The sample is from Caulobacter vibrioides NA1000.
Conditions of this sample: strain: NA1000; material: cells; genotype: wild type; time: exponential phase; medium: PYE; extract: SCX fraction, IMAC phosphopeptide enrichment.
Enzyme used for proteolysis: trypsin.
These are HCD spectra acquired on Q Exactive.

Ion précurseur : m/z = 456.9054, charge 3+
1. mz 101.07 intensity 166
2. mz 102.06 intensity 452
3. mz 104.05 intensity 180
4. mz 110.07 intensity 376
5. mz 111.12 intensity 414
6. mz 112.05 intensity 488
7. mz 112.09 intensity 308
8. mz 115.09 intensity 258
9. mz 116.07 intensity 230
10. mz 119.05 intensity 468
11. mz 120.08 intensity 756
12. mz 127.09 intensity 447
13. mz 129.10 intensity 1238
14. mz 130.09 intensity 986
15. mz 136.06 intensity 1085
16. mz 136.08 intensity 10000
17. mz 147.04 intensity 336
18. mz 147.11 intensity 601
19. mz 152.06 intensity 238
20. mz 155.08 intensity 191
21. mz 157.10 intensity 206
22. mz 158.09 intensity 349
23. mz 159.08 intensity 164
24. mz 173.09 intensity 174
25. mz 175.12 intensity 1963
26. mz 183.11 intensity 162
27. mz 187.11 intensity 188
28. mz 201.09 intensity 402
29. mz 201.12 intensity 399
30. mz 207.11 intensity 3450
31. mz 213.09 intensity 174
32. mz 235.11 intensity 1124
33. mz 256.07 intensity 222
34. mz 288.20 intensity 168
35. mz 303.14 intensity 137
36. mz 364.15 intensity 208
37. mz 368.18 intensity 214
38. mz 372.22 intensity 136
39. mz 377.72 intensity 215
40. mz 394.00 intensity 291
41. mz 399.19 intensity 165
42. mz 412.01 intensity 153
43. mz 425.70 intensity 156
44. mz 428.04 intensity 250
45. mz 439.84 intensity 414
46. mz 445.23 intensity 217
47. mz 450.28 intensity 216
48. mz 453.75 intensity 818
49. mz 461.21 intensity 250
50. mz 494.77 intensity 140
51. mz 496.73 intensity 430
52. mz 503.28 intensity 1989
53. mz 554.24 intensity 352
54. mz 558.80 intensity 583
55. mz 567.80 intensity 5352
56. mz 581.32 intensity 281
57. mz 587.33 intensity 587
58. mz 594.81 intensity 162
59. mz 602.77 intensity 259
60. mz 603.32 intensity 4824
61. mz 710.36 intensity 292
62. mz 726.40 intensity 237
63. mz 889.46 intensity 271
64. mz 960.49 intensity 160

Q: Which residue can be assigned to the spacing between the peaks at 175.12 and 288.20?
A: They sit 113.08 apart, and that matches leucine or isoleucine (L/I) (residue mass 113.08).

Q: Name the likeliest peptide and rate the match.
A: YAEVYRGGNALR [very high, 99%]

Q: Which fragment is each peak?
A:
102.06 E immonium
112.09 R-NH3 immonium
136.08 Y immonium
158.09 y1-NH3
173.09 int AE-CO
175.12 y1
201.09 int AE
207.11 a2
235.11 b2
288.20 y2
364.15 b3
372.22 y7++
445.23 y8-NH3++
453.75 y8++
494.77 y9-NH3++
496.73 b9-H2O++
503.28 y9++
558.80 y10-H2O++
567.80 y10++
587.33 y6
594.81 y11-NH3++
603.32 y11++
726.40 y7-NH3
889.46 y8-NH3

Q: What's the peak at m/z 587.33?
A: m/z 587.33 is identified as y6, representing the last 6 residues (GGNALR), charge 1+.

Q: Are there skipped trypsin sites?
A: Missed cleavages: 1; C-terminal to R6.